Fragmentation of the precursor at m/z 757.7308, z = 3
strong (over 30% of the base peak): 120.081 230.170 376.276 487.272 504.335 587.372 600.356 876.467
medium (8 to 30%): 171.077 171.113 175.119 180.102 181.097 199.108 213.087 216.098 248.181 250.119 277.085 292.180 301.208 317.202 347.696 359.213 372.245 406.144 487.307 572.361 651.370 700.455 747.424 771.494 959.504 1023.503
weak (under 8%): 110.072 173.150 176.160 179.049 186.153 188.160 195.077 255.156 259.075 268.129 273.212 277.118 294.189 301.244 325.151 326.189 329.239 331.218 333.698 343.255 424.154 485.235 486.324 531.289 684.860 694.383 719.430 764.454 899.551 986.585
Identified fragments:
120.081 → immonium F
171.113 → int(PT-CO)
181.097 → int(PT-H2O)
199.108 → int(PT)
216.098 → int(SGA)
230.170 → tag ion
259.075 → int(EM(ox)-H2O)
277.085 → int(EM(ox))
277.118 → int(FE)
294.189 → y3-CH4SO^2+
326.189 → y3^2+
331.218 → a1
359.213 → b1
376.276 → y1
406.144 → int(FEM(ox)-H2O)
424.154 → int(FEM(ox))
485.235 → int(PTSGAA)
486.324 → y2-H2O
487.272 → b2
487.307 → y2-NH3
504.335 → y2
572.361 → a3
587.372 → y3-CH4SO
600.356 → b3
651.370 → y3
700.455 → y4-CH4SO
719.430 → a4
747.424 → b4
764.454 → y4
771.494 → y5-CH4SO
876.467 → b5
899.551 → y7-CH4SO
959.504 → b6-CH4SO
986.585 → y8-CH4SO
1023.503 → b6
Proposed peptides:
1) (tmt)-EQIFEM(ox)PTSGAAIM(ox)QK(tmt) [0.99]
Modified residues: a TMT 6/10/11-plex tag on the N-terminus, oxidation on M6, oxidation on M14 and a TMT 6/10/11-plex tag on K16 | Calculated monoisotopic mass: 2270.1692 Da | Precursor error: +0.6 ppm | Intensity explained: 76% | Measured neutral mass: 2270.171 Da

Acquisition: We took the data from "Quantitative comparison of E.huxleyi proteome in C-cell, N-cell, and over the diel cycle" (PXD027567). The sample was obtained from Emiliania huxleyi. Cells sonicated in SDS buffer, FASP/on-filter tryptic digest, TMT labelling, C18 desalting; nanoLC (EASY-nLC 1000, C18, 4 h gradient) on Q Exactive HF. Digestion of the proteins employed trypsin. Acquisition: HCD on Q Exactive HF.